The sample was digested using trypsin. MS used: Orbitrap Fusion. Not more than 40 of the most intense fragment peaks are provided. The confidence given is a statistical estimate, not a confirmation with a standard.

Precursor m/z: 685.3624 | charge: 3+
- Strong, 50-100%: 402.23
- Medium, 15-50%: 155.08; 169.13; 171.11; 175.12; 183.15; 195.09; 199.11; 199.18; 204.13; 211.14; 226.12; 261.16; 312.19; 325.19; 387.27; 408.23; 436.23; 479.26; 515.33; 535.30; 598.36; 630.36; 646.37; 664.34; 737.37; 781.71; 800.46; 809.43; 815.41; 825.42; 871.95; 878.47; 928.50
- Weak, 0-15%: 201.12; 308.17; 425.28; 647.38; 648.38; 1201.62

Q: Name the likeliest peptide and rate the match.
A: TPLLGVC[Carbamidomethyl]LGHQTIGQAFGGK (confidence 90%)

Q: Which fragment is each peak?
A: 171.11 [a2], 199.11 [b2], 204.13 [y2], 261.16 [y3], 312.19 [b3], 408.23 [y4], 425.28 [b4], 479.26 [y5], 664.34 [y7], 737.37 [y14^2], 815.41 [y16^2], 871.95 [y17^2], 878.47 [y9], 928.50 [y18^2]
Apparently also in the isolation window: HGIQVLSPQVGDRFDPQMHEAMFEAPVPGTK [z=5] - 195.09 [b2], 308.17 [b3], 402.23 [y4], 436.23 [b4], 535.30 [b5], 598.36 [y6], 648.38 [b6]